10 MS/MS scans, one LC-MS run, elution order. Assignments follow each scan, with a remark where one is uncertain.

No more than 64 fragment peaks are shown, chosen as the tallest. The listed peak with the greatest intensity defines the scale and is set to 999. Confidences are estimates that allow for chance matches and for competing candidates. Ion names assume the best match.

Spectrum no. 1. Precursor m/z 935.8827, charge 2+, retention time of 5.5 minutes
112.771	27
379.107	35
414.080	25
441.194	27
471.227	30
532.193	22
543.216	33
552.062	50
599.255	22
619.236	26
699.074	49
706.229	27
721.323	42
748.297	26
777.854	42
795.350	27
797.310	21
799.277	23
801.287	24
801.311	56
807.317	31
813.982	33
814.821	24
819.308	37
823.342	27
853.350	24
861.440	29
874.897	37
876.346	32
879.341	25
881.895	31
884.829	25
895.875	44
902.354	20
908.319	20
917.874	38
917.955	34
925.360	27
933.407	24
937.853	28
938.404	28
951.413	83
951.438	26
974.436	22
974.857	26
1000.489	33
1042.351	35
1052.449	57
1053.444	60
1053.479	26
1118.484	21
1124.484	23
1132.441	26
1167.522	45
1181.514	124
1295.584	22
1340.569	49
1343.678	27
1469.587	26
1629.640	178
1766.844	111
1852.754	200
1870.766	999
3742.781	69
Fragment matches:
- 721.323: y5
- 951.413: y7 +TE
- 1052.449: y8 +T
- 1181.514: y9 +E
- 814.821: y13^2
- 879.341: y14^2 +E
- 619.236: b5
- 819.308: b7 +AE
- 933.407: y7-18
- 801.311: b7-18
- 902.354: b8-18
- 1132.441: b10-18
- 1870.766: p
- 1053.444: y8+i
Best candidate: IEC(+57.02)ESAETTEDC(+57.02)IE(+57.02)K (0.35) or IEC(+57.02)ESAETTED(+57.02)C(+57.02)IEK (0.35) or other (0.30)
The peaks do not settle the modification site.

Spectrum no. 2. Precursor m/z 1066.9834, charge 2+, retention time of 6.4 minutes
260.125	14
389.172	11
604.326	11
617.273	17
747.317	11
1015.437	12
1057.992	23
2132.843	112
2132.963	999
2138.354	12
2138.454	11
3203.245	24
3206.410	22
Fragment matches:
- 604.326: y5
- 389.172: b3 +(+57.02)-TET
- 617.273: b5 +VE
- 260.125: a2
- 1057.992: p-18^2
- 2132.963: p
Best candidate: (+57.02)-TETVEEPLEEDEAAKEEK (0.35) or other (0.65)

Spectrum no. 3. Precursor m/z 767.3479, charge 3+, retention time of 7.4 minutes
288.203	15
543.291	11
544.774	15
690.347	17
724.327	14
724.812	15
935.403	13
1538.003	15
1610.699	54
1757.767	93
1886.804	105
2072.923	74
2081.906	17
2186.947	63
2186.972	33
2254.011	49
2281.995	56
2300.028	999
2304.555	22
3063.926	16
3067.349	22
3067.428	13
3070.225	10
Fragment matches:
- 288.203: y2 +IR
- 544.774: y9^2
- 724.327: y12^2 +EDD
- 1610.699: y13 +Y
- 1757.767: y14 +F
- 1886.804: y15 +E
- 690.347: b5
- 935.403: y15-17^2
- 2300.028: p
Best candidate: (+57.02)-LDKEFYEDDDRAEAEEIR (0.35) or other (0.65)

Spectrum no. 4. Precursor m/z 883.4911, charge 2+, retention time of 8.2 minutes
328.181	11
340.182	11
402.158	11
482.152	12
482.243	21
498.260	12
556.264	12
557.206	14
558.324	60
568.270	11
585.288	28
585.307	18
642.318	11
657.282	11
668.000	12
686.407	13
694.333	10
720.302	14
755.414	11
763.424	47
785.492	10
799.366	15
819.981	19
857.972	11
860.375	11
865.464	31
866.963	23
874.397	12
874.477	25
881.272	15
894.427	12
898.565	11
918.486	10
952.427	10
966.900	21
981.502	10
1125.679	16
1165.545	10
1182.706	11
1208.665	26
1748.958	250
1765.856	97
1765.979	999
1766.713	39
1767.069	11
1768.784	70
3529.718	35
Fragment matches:
- 558.324: y6
- 686.407: y7 +K
- 785.492: y8 +V
- 898.565: y9 +L
- 498.260: b4
- 585.307: b5 +S
- 642.318: b6 +G
- 981.502: b9 +PEL
- 1208.665: b11 +VK
- 568.270: b5-17
- 874.477: p-18^2
- 1765.979: p
Best candidate: QLQQSGPELVKPGASVK (0.90)
Formula: C77H132N22O25
Precursor mass error: -3.3 ppm
Intensity explained: 56%
Cleavages seen: 7 of 16

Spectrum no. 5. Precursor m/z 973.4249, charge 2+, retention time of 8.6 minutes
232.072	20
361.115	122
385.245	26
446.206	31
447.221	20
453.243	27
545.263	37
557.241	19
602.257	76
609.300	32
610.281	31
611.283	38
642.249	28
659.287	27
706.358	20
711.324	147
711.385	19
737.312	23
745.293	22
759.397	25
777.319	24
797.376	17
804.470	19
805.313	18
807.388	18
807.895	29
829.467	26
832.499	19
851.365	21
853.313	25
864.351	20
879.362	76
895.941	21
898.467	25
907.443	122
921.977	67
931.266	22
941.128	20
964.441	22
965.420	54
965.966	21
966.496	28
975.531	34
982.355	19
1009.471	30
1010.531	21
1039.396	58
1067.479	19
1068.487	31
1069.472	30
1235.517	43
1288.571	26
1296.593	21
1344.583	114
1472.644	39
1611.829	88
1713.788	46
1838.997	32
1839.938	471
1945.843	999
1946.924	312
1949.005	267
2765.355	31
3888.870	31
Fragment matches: no ion series assigned
Best candidate: unassigned

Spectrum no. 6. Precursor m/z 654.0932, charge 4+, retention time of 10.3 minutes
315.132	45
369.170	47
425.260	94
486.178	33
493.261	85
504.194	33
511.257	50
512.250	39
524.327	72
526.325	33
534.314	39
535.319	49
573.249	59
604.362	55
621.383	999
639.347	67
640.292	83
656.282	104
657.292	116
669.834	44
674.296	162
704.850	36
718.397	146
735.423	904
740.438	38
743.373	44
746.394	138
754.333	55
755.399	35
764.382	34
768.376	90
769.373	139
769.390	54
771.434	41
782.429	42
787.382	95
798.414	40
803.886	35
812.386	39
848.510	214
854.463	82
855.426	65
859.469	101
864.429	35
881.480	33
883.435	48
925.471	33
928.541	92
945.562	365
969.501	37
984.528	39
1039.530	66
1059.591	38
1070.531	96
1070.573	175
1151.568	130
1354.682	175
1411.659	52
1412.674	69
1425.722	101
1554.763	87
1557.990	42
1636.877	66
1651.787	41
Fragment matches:
- 425.260: y3 +IHR
- 524.327: y4 +V
- 621.383: y5 +P
- 735.423: y6 +N
- 848.510: y7 +L
- 945.562: y8 +P
- 1059.591: y9 +N
- 573.249: b5
- 674.296: b6 +T
- 787.382: b7 +I
- 1354.682: b12
- 1425.722: b13 +A
- 1554.763: b14 +E
- 883.435: b16^2 +NP
- 604.362: y5-17
- 718.397: y6-17
- 928.541: y8-17
- 743.373: y13-17^2
- 656.282: b6-18
- 769.373: b7-18
- 704.850: b13-17^2
- 1651.787: b15-17
- 315.132: internal-ENA
- 640.292: internal-PVENAE
Best candidate: (+57.02)-LSEGETIKPVENAENPLNPVIHR (0.70) or other (0.30)

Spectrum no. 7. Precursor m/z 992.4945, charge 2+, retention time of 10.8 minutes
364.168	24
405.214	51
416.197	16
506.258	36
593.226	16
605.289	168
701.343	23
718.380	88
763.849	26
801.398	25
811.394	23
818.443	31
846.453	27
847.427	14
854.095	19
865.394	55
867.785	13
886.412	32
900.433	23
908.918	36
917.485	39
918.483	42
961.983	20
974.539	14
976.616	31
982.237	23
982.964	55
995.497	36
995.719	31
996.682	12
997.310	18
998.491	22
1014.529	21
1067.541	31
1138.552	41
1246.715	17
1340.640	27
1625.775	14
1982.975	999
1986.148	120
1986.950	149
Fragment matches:
- 1067.541: y9
- 1138.552: y10 +A
- 405.214: b3 +(+57.02)-TVF
- 605.289: b5 +EA
- 718.380: b6 +L
- 917.485: b8 +QA
- 1014.529: b9 +P
- 900.433: b8-17
- 918.483: b8+i
Best candidate: (+57.02)-TVFEALQAPAC(+57.02)HENLVK (0.40) or other (0.60)

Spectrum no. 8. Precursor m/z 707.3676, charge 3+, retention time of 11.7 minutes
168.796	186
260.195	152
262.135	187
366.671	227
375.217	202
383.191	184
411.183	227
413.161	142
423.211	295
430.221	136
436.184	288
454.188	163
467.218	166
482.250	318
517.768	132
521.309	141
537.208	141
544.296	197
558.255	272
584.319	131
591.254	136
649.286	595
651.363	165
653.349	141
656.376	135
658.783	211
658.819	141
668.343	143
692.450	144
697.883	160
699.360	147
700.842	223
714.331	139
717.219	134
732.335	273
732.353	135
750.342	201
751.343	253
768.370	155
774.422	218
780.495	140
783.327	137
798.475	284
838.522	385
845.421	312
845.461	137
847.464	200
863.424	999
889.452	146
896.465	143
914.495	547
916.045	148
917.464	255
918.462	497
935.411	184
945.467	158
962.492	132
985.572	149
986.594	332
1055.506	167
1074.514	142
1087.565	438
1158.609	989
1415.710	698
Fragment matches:
- 262.135: y2 +DK
- 917.464: y8
- 1087.565: y10 +GL
- 544.296: y10^2
- 1158.609: y11 +A
- 649.286: b6
- 750.342: b7 +T
- 863.424: b8 +L
- 962.492: b9 +V
- 732.335: b7-18
- 366.671: b7-18^2
- 845.421: b8-18
- 423.211: b8-18^2
Best candidate: HDDPALTLVAGLTSNK(+57.02)PADK (0.35) or other (0.65)

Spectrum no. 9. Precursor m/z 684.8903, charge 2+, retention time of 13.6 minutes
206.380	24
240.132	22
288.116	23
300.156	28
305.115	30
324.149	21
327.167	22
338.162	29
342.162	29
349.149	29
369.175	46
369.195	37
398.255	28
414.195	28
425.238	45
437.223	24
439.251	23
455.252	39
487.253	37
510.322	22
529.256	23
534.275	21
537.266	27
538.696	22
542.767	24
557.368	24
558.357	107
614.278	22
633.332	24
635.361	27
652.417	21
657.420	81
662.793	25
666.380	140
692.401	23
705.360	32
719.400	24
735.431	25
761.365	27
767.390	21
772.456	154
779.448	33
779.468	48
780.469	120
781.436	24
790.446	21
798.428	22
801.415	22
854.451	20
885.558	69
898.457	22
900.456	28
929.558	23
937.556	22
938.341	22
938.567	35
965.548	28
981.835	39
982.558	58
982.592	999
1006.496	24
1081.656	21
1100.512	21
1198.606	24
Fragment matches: no ion series assigned
Best candidate: unidentified

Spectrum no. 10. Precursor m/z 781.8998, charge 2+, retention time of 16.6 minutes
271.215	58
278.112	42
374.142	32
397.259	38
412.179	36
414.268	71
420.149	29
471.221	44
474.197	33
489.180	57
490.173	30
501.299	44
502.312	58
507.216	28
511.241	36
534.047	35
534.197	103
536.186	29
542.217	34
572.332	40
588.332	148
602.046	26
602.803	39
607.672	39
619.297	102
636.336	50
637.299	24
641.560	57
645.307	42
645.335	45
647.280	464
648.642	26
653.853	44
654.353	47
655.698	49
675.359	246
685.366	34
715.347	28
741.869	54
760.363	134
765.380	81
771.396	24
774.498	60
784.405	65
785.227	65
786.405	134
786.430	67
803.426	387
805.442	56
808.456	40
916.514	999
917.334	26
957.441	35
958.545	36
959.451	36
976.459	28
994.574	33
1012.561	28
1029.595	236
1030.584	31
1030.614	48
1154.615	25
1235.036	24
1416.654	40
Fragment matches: no ion series assigned
Best candidate: unidentified

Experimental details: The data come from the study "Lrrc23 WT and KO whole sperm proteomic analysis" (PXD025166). The sample derives from Mus musculus. Sperm lysed in 6 M urea, methanol-chloroform precipitation, Rapigest, DTT reduction, iodoacetamide alkylation, in-solution trypsin digestion, C18 tip cleanup; nanoLC C18 18-min gradient on timsTOF Pro, positive mode. Sample details: material: sperm; genotype: wild type; extract: urea lysate, trypsin digest. Protease for the digest: trypsin. Instrument: timsTOF Pro.